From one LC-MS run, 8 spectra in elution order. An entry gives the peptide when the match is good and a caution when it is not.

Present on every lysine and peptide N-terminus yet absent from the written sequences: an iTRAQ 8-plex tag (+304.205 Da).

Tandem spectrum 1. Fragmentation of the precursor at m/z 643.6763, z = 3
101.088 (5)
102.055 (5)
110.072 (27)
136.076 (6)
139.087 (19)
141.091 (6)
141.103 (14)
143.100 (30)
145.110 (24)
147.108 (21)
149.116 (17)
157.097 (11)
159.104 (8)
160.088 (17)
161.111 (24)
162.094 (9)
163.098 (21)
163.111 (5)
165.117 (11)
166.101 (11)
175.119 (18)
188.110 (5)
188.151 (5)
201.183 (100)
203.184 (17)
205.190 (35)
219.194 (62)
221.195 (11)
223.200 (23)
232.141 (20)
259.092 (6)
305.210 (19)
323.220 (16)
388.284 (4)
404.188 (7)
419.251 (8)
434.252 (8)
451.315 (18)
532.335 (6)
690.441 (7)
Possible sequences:
- NLMAAGDKDGDGR selected as M+1, medium, 65%
- something else, very low, 35%
Measured neutral mass: 1928.007 Da (M+1 peak)
Peak annotations:
175.119: y1+
232.141: y2+
305.210: tag ion
404.188: y4+
419.251: b1+
532.335: b2+

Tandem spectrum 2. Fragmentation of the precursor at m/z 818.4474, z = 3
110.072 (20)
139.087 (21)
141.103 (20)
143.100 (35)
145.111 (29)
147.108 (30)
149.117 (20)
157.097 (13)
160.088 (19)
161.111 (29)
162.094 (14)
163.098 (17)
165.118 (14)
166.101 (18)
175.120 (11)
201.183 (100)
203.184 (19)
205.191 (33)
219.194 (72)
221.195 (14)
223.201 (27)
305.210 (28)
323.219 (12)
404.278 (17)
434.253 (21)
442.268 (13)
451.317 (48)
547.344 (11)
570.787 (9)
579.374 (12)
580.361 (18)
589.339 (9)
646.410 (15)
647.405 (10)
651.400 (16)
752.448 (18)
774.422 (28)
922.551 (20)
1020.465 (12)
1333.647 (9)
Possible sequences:
- HFANPEGTATTVGLTAEK selected as M+1, fairly high, 90%
Calculated mass: 2451.3219 Da
Organism: Acanthochromis polyacanthus
Measured neutral mass: 2452.320 Da (M+1 peak)
Peak annotations:
110.072: imm(H)
305.210: tag ion
442.268: b1+
451.317: y1+
570.787: b8-H2O++
580.361: y2+
589.339: b2+
651.400: y3+
752.448: y4+
774.422: b4+
922.551: y6+

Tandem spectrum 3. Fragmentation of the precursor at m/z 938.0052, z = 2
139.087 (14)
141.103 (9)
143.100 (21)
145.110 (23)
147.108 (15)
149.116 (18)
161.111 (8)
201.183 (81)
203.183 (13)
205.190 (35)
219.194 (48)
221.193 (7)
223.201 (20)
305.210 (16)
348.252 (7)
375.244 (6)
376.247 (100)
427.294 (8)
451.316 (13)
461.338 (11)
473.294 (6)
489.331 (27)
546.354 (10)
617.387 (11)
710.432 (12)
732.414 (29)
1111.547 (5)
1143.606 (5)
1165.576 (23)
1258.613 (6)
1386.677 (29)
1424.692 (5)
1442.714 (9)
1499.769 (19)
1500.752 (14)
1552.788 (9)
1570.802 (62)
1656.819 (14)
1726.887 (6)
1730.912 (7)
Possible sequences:
- AIGAFTYDSTAK with a sodium ion in place of a proton (+21.982 Da); the site is not settled, fairly high, 90%
Measured neutral mass: 1873.996 Da
Peak annotations:
305.210: tag ion
348.252: a1+
376.247: b1+
451.316: y1+
461.338: a2+
489.331: b2+
546.354: b3+
617.387: b4+
710.432: y4+
1111.547: y7+
1165.576: b8+
1258.613: y8+
1386.677: y10+
1424.692: b11+
1499.769: y11+

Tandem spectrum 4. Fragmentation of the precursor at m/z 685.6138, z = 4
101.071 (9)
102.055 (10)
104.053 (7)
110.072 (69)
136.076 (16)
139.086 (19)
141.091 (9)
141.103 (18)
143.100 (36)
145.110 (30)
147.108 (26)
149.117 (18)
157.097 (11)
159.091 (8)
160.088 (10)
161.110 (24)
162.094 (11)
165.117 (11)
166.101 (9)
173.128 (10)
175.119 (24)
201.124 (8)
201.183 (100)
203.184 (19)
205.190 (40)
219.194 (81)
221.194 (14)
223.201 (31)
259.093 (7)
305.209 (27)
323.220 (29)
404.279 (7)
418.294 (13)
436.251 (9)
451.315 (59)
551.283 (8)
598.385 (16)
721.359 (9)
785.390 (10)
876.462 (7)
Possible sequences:
- MDKNNDDQISLEEFK selected as M+1, medium, 80%
- something else, very low, 20%
Measured neutral mass: 2738.426 Da (M+1 peak)
Peak annotations:
101.071: imm(Q)
102.055: imm(E)
104.053: imm(M)
305.209: tag ion
436.251: b1+
451.315: y1+
551.283: b2+
598.385: y2+
721.359: b7++
785.390: b8++

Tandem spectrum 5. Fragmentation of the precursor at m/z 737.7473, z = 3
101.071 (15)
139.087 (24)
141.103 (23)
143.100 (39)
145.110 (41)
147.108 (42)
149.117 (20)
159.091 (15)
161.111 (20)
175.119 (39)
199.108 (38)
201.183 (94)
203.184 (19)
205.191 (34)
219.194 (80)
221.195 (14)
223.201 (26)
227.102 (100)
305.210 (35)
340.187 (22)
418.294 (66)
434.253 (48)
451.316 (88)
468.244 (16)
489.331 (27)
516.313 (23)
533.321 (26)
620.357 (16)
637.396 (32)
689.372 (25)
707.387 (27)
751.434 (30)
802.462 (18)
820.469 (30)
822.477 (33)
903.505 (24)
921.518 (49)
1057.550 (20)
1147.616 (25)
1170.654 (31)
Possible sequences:
- EVSSLTPEIQANWK selected as M+1, high, 98%
Calculated mass: 2209.2204 Da
Measured neutral mass: 2210.220 Da (M+1 peak)
Peak annotations:
101.071: imm(Q)
159.091: imm(W)
305.210: tag ion
340.187: int PEI
434.253: b1+
451.316: y1+
468.244: int PEIQ
533.321: b2+
620.357: b3+
637.396: y2+
689.372: b4-H2O+
707.387: b4+
751.434: y3+
802.462: b5-H2O+
820.469: b5+
822.477: y4+
903.505: b6-H2O+
921.518: b6+
1147.616: b8+

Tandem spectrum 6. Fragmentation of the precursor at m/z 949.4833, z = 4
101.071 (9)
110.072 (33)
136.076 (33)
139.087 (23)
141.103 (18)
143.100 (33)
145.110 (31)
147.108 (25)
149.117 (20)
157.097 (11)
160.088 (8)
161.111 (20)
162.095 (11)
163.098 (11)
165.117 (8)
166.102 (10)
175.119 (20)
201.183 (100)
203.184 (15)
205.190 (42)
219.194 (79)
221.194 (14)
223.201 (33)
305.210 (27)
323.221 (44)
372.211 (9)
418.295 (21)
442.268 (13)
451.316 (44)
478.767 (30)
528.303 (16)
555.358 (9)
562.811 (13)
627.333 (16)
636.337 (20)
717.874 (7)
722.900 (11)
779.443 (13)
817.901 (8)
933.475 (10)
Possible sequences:
- HIMGVNVSEYMSYLMEEDEDAYKK selected as M+1, fairly high, 90%
Calculated mass: 3792.8817 Da
Organism: Acanthochromis polyacanthus
Measured neutral mass: 3793.904 Da (M+1 peak)
Peak annotations:
110.072: imm(H)
136.076: imm(Y)
305.210: tag ion
372.211: b4++
442.268: b1+
451.316: y1+
478.767: b6++
528.303: b7++
555.358: b2+
562.811: b8-H2O++
627.333: b9-H2O++
636.337: b9++
717.874: b10++
817.901: b12-H2O++
933.475: y10++

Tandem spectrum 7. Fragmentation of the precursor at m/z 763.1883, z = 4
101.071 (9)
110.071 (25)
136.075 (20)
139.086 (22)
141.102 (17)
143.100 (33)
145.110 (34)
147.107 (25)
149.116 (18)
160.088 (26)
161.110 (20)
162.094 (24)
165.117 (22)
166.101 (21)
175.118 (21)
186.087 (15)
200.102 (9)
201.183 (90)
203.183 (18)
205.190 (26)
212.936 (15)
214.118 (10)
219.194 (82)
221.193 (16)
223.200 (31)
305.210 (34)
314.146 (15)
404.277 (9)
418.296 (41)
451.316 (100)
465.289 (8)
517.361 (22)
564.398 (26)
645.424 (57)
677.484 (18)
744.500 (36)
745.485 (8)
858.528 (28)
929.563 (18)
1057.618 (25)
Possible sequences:
- LVGAVNAQVLASTFSQESHQLIK selected as M+1, fairly high, 85%
- something else, very low, 15%
Calculated mass: 3047.7229 Da
Organism: Acanthochromis polyacanthus
Measured neutral mass: 3048.724 Da (M+1 peak)
Peak annotations:
101.071: imm(Q)
110.071: imm(H)
305.210: tag ion
314.146: int NAQ
418.296: b1+
451.316: y1+
517.361: b2+
564.398: y2+
645.424: b4+
677.484: y3+
744.500: b5+
858.528: b6+
929.563: b7+
1057.618: b8+

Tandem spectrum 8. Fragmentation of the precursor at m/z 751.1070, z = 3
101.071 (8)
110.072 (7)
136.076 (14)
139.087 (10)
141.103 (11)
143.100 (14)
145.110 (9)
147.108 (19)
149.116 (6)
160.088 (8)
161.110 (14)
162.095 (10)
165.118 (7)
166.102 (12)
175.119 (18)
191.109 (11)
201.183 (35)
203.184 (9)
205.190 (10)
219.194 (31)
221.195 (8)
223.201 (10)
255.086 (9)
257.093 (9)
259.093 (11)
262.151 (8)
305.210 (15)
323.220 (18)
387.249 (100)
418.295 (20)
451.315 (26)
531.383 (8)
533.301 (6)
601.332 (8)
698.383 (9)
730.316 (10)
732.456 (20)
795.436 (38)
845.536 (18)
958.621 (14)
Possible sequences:
- LLSNLLVNGVQPPPLESR selected as M+1, low, 45%
- LLSNLLVN(+0.98)GVQPPPLESR, very low, 35%
- something else, very low, 20%
Organism: Acanthochromis polyacanthus
Measured neutral mass: 2250.299 Da (M+1 peak)
Peak annotations, taking the likeliest candidate:
101.071: imm(Q)
175.119: y1+
262.151: y2+
418.295: b1+
531.383: b2+
601.332: y5+
698.383: y6+
732.456: b4+
795.436: y7+
845.536: b5+
958.621: b6+

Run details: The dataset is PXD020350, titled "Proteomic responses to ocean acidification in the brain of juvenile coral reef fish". The sample was prepared from Acanthochromis polyacanthus. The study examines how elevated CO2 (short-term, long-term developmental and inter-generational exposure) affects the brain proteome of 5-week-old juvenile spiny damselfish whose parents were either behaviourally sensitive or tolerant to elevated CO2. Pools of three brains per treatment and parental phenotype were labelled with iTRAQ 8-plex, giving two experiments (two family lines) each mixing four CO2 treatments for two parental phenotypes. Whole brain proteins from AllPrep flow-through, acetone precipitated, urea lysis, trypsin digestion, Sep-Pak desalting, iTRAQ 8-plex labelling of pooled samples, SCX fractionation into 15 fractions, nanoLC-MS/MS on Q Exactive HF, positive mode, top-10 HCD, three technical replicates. Sample details: material: whole brain; time: juvenile, 5 weeks old; extract: protein, tryptic peptides, SCX fractionated; mixed channels: control and elevated CO2 (short-term, long-term, inter-generational) for sensitive and tolerant parental phenotypes. Enzyme: trypsin. The mass spectrometer used for acquisition was Q Exactive HF.